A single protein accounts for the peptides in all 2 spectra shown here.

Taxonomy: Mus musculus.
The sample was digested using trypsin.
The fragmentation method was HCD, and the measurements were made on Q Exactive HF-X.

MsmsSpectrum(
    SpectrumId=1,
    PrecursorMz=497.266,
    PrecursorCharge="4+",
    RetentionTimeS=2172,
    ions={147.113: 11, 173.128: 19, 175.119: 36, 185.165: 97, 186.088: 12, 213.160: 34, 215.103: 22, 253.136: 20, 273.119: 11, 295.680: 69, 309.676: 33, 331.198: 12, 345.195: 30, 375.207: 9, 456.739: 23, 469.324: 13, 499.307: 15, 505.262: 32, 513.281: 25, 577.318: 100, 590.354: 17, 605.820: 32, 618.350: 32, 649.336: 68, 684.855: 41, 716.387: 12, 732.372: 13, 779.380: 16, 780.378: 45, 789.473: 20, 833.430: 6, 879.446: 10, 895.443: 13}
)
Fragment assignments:
175.119: y1 +R
499.307: y4 +PAR
375.207: y6^2+ +SY
456.739: y7^2+ +Y
513.281: y8^2+ +L
577.318: y9^2+ +Q
605.820: y10^2+ +G
649.336: y11^2+ +S
684.855: y12^2+ +A
505.262: b5
253.136: b5^2+
618.350: b6 +L
309.676: b6^2+
345.195: b7^2+ +A
833.430: b9 +SG
732.372: y6-17
895.443: y7-17
590.354: a6
186.088: GQ internal
273.119: SGQ internal
Call: HRGPGLASGQLYSYPARR
Confidence in the match: 99%

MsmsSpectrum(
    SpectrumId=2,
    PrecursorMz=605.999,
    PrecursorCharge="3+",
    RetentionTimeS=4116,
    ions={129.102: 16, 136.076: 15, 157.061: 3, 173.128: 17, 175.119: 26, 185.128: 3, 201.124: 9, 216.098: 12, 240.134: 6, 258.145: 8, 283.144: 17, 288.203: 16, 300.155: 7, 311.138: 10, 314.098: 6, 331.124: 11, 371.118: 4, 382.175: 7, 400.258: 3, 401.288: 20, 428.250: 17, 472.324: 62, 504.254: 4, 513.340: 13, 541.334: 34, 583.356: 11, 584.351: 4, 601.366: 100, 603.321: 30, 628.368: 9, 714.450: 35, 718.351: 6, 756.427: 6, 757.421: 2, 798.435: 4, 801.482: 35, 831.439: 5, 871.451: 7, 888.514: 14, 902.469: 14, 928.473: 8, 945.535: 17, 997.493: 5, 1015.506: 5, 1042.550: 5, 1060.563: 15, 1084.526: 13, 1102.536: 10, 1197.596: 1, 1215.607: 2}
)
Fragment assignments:
175.119: y1 +R
288.203: y2 +L
401.288: y3 +L
472.324: y4 +A
601.366: y5 +E
714.450: y6 +L
801.482: y7 +S
888.514: y8 +S
945.535: y9 +G
1060.563: y10 +D
258.145: b2 +KE
428.250: b4 +GL
541.334: b5 +I
628.368: b6 +S
756.427: b7 +Q
871.451: b8 +D
928.473: b9 +G
1015.506: b10 +S
1102.536: b11 +S
583.356: y5-18
1042.550: y10-18
240.134: b2-18
997.493: b10-18
1084.526: b11-18
400.258: a4
513.340: a5
173.128: IS-28 internal
185.128: AL internal
201.124: IS internal
216.098: SQ internal
300.155: EGL internal
331.124: SQD internal
Call: KEGLISQDGSSLEALLR
Confidence in the match: 99%
Probable second peptide in the scan: FYALDPSFPR [z=2] - b2 311.138, b3 382.175, y5 603.321, y6 718.351, y7 831.439, y8 902.469

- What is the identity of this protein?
  Zinc finger protein ubi-d4 (Dpf2, Q61103).

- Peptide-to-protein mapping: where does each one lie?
  HRGPGLASGQLYSYPARR (61-78), KEGLISQDGSSLEALLR (108-124).

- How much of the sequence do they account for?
  The covered part amounts to 35 of 391 residues (9%).